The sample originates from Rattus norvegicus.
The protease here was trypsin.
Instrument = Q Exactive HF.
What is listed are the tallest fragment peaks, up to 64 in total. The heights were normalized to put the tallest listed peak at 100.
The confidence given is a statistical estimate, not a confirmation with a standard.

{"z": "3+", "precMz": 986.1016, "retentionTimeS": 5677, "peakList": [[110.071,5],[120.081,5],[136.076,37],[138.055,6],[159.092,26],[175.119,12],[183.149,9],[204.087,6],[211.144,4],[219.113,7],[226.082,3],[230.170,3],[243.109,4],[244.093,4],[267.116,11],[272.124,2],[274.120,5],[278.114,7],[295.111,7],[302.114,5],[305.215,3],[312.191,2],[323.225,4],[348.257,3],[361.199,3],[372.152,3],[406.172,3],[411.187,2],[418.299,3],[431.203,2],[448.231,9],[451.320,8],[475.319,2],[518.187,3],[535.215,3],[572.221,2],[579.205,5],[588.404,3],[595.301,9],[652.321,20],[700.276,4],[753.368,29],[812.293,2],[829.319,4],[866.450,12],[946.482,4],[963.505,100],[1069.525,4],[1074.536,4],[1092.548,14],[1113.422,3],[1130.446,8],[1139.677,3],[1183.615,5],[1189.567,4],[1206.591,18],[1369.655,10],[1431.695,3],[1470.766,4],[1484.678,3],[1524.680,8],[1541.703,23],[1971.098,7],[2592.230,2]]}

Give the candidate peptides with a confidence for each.
YMYNQESVDWVGDYNEPLTGFSWR, secure

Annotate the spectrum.
120.081	F immonium
136.076	Y immonium
159.092	W immonium
175.119	y1
183.149	PL-CO internal
211.144	PL internal
226.082	NE-H2O internal
243.109	NQ internal
244.093	NE internal
267.116	a2
272.124	VGD internal
274.120	SW internal
278.114	YN internal
295.111	b2
302.114	DW internal
312.191	PLT internal
361.199	y2
372.152	NQE internal
406.172	YNQ internal
431.203	y3-NH3
448.231	y3
535.215	YNQE internal
572.221	b4
595.301	y4
652.321	y5
700.276	b5
753.368	y6
812.293	b6-NH3
829.319	b6
866.450	y7
946.482	y8-NH3
963.505	y8
1074.536	y9-H2O
1092.548	y9
1113.422	b9-NH3
1130.446	b9
1189.567	y10-NH3
1206.591	y10
1369.655	y11
1484.678	y12
1524.680	y13-NH3
1541.703	y13

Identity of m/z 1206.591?
m/z 1206.591 is due to y10, that is, the last 10 residues (NEPLTGFSWR), charge 1+.